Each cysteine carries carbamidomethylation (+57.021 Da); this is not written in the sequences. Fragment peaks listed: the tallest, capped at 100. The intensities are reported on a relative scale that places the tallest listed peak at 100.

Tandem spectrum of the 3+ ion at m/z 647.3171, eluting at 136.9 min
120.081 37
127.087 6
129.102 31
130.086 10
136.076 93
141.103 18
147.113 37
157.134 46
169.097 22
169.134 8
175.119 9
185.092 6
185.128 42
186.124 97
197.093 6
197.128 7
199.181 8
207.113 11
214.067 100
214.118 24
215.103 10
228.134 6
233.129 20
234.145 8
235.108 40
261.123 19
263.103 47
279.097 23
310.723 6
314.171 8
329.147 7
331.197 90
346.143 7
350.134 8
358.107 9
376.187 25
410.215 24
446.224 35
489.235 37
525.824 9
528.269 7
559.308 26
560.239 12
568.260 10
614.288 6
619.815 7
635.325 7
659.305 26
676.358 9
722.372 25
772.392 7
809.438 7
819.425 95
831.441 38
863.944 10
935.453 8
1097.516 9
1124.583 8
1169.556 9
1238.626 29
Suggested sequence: ALEMDVIAYDPYIDPSK (0.99)
Modified residues: none | Chemical formula: C88H134N18O29S | Precursor error: +0.5 ppm | Intensity explained: 57% | Bonds covered: 13 of 16 | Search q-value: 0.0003 | Precursor neutral mass: 1938.929 Da
Annotated peaks:
ion	m/z
y1-H2O	129.102
y1-NH3	130.086
Imm-Y	136.076
y1	147.113
a2	157.134
internal PS	185.092
b2	185.128
internal AY-CO	207.113
y4-NH3^2+	215.103
internal PY-CO	233.129
y2	234.145
internal AY	235.108
internal PY	261.123
internal YD	279.097
b3	314.171
y3	331.197
internal MDV	346.143
internal AYD	350.134
y7^2+	410.215
y4	446.224
internal DPYI	489.235
y5	559.308
b5	560.239
b6	659.305
y6	722.372
b7	772.392
y7	819.425
y9	1097.516
Another precursor seems to contribute: NVDFLLNSDILKEYEK, 3+, precursor 647.34. Ions: b2 214.118, b3 329.147, y4 568.260, y6 809.438, y9 1124.583, y10 1238.626

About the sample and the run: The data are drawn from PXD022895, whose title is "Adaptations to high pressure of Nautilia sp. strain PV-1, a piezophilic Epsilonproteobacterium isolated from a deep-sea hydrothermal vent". The sample was obtained from Nautilia sp. PV-1. Sample conditions: strain: PV-1; material: cells; genome: NZ_CP026530. Enzyme used for proteolysis: trypsin. Measured on Q Exactive HF.